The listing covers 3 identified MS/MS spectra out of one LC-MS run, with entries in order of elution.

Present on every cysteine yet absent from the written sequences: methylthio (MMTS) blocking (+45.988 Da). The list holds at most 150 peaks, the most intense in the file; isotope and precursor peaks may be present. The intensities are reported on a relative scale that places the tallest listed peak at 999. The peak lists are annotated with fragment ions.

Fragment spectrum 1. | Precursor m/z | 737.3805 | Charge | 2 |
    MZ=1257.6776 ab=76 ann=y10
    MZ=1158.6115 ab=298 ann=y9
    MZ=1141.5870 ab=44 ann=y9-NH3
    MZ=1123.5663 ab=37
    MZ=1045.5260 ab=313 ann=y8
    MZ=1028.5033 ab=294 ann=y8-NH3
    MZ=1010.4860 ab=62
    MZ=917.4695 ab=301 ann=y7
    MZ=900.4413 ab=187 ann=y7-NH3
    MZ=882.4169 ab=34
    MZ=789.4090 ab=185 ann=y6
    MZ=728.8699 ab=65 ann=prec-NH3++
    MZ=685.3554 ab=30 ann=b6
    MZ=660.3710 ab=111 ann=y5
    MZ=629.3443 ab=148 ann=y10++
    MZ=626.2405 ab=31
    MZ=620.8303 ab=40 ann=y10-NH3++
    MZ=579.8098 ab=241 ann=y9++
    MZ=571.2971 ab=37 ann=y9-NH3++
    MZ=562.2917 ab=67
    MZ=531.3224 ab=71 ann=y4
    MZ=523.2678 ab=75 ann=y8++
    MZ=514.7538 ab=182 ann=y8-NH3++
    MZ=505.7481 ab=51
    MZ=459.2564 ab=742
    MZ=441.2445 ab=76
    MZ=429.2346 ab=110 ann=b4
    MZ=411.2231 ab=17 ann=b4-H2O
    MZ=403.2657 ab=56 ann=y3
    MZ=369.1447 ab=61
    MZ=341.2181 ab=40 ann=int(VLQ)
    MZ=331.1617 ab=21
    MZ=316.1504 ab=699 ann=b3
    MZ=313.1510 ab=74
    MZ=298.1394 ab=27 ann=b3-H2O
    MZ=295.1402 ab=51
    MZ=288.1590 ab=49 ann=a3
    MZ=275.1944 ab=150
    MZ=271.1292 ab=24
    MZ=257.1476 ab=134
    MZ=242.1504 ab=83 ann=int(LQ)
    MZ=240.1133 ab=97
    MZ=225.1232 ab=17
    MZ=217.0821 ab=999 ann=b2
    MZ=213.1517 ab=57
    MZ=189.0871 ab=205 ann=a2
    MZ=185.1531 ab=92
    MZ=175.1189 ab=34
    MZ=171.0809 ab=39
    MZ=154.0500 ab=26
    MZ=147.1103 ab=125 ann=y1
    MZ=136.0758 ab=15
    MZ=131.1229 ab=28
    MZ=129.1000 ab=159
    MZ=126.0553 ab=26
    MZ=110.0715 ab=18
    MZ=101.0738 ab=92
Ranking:
- SEVLQQEEQQKK (0.99)
Monoisotopic mass: 1472.7471 Da
Share of listed intensity explained: 69%
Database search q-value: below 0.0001

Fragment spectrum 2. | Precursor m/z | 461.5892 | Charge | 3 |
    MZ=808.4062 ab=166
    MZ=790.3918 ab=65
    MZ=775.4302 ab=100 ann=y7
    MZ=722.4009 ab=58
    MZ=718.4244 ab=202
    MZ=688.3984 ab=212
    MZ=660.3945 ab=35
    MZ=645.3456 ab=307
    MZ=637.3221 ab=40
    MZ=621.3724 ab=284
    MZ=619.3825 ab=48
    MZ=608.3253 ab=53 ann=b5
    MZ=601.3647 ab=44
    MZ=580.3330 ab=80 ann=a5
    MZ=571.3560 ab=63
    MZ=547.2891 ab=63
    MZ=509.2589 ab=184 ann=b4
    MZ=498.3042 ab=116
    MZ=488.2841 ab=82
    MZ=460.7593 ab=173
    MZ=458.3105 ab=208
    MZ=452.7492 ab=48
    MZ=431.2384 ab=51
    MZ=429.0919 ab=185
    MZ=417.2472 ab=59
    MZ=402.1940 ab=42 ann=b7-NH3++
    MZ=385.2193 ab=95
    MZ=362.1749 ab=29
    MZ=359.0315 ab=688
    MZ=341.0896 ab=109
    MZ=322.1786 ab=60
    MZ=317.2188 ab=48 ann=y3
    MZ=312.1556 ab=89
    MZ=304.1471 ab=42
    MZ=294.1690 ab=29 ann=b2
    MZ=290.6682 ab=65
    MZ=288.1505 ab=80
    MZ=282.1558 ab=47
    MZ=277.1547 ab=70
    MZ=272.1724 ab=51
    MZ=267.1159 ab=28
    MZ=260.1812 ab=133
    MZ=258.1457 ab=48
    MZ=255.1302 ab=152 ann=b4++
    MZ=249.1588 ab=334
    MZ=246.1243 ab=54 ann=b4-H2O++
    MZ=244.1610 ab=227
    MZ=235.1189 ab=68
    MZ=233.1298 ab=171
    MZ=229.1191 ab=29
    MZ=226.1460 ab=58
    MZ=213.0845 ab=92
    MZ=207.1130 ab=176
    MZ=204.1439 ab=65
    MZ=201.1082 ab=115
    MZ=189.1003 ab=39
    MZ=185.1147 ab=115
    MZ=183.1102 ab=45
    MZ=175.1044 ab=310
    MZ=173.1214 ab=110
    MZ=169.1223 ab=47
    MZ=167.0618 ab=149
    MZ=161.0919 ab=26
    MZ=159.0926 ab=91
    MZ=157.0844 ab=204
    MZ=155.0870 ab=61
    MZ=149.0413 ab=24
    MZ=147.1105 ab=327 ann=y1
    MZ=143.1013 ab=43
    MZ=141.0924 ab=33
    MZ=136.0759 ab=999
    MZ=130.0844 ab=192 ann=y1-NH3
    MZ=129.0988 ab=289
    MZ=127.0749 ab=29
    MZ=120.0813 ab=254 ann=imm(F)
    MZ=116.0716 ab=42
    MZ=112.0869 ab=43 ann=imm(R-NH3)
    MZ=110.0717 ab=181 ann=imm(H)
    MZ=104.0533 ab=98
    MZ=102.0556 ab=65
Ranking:
- RHTNVPDVFLGK (0.90)
Monoisotopic mass: 1381.7466 Da
Share of listed intensity explained: 17%
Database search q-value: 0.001

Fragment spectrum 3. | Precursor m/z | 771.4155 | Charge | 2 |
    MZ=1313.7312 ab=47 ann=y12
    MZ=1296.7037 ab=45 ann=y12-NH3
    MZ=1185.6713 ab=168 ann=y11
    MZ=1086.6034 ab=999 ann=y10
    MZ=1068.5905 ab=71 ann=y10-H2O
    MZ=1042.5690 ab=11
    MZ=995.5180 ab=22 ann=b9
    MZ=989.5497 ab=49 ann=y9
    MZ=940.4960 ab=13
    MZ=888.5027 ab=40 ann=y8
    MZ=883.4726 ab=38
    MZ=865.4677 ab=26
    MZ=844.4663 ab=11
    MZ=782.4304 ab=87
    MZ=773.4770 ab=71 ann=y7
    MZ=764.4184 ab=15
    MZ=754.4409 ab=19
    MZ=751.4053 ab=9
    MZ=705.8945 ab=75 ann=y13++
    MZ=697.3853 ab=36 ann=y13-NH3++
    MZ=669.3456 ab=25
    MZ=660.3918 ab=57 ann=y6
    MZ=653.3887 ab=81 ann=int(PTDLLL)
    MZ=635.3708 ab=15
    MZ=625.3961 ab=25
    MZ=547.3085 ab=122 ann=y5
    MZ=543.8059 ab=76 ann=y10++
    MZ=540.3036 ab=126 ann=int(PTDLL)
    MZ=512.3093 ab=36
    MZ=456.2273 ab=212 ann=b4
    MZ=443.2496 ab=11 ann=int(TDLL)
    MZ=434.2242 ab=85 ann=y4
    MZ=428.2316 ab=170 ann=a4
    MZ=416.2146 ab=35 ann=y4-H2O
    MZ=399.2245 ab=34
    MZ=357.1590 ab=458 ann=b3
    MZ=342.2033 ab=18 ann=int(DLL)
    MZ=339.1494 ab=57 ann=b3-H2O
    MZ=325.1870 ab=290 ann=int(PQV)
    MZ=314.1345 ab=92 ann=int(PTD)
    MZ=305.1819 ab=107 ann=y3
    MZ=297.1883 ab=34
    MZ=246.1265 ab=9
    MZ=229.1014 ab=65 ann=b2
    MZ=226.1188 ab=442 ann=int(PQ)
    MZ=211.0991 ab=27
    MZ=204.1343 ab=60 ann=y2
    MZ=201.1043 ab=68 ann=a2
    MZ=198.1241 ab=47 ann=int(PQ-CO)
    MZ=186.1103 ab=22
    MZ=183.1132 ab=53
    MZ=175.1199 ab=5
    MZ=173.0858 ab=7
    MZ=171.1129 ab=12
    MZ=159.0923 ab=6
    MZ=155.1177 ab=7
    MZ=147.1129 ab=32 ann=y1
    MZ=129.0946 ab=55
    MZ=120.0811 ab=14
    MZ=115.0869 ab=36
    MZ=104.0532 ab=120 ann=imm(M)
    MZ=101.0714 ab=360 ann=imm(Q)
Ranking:
- MPQVPTDLLLETGK (0.99)
Monoisotopic mass: 1540.8171 Da
Share of listed intensity explained: 88%
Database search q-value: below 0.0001

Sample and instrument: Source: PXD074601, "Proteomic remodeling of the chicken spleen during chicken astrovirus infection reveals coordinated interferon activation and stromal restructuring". The sample material stems from Gallus gallus. The study asks how chicken astrovirus infection, linked to white chick syndrome, changes the spleen proteome. Twenty-one-day-old specific-pathogen-free White Leghorn chickens were orally infected with the virus or given PBS, and spleens taken 4 days later were compared by label-free quantitative proteomics and integrated with earlier RNA-seq data. Experimental condition: strain: specific-pathogen-free White Leghorn; material: spleen; time: 4 days post-infection. The proteins were cleaved with trypsin. MS used: Q Exactive.